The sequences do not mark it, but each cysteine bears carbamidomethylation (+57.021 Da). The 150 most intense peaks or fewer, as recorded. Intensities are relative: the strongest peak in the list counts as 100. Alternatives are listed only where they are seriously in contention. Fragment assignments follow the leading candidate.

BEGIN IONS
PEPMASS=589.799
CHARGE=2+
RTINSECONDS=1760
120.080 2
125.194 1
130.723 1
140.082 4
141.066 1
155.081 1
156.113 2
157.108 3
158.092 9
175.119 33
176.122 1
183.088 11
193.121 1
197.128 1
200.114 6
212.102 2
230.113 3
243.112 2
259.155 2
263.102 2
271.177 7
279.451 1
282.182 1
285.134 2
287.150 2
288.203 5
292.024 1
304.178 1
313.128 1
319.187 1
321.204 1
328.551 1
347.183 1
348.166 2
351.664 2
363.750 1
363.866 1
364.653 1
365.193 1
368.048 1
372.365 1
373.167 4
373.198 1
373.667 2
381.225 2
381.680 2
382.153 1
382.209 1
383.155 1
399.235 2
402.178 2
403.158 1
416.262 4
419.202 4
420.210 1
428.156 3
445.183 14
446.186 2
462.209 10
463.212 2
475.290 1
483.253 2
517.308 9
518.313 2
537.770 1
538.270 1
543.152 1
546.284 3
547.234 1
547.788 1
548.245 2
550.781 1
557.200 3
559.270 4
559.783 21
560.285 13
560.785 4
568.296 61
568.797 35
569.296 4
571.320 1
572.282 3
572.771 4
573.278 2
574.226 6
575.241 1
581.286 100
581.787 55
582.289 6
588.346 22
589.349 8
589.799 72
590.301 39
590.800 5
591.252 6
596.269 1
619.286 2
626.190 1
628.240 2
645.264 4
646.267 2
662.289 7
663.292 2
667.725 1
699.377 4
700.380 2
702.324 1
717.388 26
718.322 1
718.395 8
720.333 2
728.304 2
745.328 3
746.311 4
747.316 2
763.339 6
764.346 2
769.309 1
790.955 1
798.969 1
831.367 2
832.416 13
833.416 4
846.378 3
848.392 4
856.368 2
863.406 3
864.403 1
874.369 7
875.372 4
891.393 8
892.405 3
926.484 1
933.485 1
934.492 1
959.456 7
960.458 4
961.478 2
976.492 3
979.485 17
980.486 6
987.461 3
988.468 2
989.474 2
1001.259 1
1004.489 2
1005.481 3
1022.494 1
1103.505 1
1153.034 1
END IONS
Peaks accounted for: 175.119 y1, 288.203 y2, 416.262 y3, 517.308 y4, 259.155 y4++, 717.388 y6, 832.416 y7, 979.485 y8, 200.114 b1, 347.183 b2, 462.209 b3, 662.289 b5, 763.339 b6, 891.393 b7, 157.108 y1-H2O, 158.092 y1-NH3, 271.177 y2-NH3, 399.235 y3-NH3, 571.320 y5-NH3, 699.377 y6-H2O, 961.478 y8-H2O, 445.183 b3-NH3, 574.226 b4-NH3, 645.264 b5-NH3, 745.328 b6-H2O, 746.311 b6-NH3, 373.167 b6-H2O++, 874.369 b7-NH3, 987.461 b8-NH3, 319.187 a2, 863.406 a7, 581.286 precursor-NH3++, 589.799 precursor++, 212.102 int(TQ-H2O), 230.113 int(TQ), 263.102 int(FD), 120.080 immonium F, 176.122 y1 M+1, 373.667 b6-H2O++ M+1, 446.186 b3-NH3 M+1, 463.212 b3 M+1, 518.313 y4 M+1, 581.787 precursor-NH3++ M+1, 582.289 precursor-NH3++ M+2, 590.301 precursor++ M+1, 590.800 precursor++ M+2, 646.267 b5-NH3 M+1, 663.292 b5 M+1, 700.380 y6-H2O M+1, 718.395 y6 M+1, 747.316 b6-NH3 M+1, 764.346 b6 M+1, 833.416 y7 M+1, 864.403 a7 M+1, 875.372 b7-NH3 M+1, 980.486 y8 M+1, 988.468 b8-NH3 M+1, 989.474 b8-NH3 M+2
Best match: (carb)-RFDEATQLR - 0.99
Modifications: carbamylation on the N-terminus; Formula: C49H79N17O17; Matched intensity: 63%; Backbone bonds with an ion: 7 of 8; Source protein: ATP-dependent 6-phosphofructokinase, liver type (PFKL, P17858); Position in protein: 366-374; Order not shown by the fragments: E4-A5

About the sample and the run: The biological material was derived from Homo sapiens. Sample details: clinical group: histologically normal; time: adult; material: monocytes; extract: basic reversed-phase peptide fractionation; method: basic reversed-phase fractionation, LTQ Orbitrap Elite; fraction: 24. The proteins were cleaved with trypsin. Fragmentation method: HCD.